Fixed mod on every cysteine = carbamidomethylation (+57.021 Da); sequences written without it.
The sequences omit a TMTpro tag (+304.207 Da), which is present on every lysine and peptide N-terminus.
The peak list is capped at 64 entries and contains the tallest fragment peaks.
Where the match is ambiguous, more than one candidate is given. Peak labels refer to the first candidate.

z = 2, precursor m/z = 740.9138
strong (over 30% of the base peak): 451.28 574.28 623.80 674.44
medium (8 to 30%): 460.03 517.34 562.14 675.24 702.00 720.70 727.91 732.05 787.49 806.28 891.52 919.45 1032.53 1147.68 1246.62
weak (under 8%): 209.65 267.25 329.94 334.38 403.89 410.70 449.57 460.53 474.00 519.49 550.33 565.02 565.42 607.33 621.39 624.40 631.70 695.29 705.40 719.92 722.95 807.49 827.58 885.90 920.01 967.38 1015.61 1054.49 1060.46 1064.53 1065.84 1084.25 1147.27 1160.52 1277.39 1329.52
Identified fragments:
y(5): 562.14
y(6): 675.24
b(3): 705.40
p-H2O++: 732.05
b(4): 806.28
a(5): 891.52
b(5): 919.45
b(6): 1032.53
b(7): 1147.68
b(8): 1246.62
Potential peptides: {"TLWTILDVTD": "99%"}
Elemental formula: C62[13C]7H110N12[15N]2O21 | Calculated mass: 1479.8146 Da | Backbone bonds with an ion: 6 of 9 | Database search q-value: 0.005 | From protein: Phosphoglycerate mutase 2 (Pgam2, O70250) | Protein positions: 66-75 | Organism: Mus musculus

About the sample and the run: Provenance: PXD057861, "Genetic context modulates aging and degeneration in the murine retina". The sample analysed here came from Mus musculus. The sample: material: retina; mixed conditions: nine mouse strains at 4, 12 and 18 months, both sexes, plus pooled carrier channel. The digestion used trypsin. For these measurements the instrument was Orbitrap Eclipse and fragmentation was done by CID. Fragment masses are of low resolution, good to about 0.5 m/z.